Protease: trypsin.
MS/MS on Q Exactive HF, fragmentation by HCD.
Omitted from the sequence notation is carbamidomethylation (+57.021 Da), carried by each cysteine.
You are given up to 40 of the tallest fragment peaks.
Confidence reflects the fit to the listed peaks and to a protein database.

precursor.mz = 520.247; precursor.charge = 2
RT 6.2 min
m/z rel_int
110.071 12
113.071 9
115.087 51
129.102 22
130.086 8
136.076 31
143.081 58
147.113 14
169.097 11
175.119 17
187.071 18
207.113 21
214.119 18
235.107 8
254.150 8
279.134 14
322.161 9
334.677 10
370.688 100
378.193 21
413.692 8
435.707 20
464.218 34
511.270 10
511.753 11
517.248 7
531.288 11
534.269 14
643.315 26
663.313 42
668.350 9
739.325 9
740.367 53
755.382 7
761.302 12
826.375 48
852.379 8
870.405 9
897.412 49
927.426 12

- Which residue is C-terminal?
  Residue: lysine (K).

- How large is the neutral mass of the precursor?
  Applying (m/z − 1.00728) × 2 yields 1038.479 Da.

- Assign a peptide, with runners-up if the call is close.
  AAAYEQQMK
Conf.: 99%

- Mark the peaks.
  y1 147.11 | y4 534.27 | y5 663.31 | y6 826.38 | y6(2+) 413.69 | y7 897.41 | b2 143.08 | b3 214.12 | y1-H2O 129.10 | y1-NH3 130.09 | y4-NH3 517.25 | a2 115.09 | int(AY-CO) 207.11 | int(AY) 235.11 | imm. Y 136.08

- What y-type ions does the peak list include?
  y1, y4, y5, y6 and y7.

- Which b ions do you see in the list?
  b2 and b3.

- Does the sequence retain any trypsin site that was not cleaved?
  Missed cleavages: none.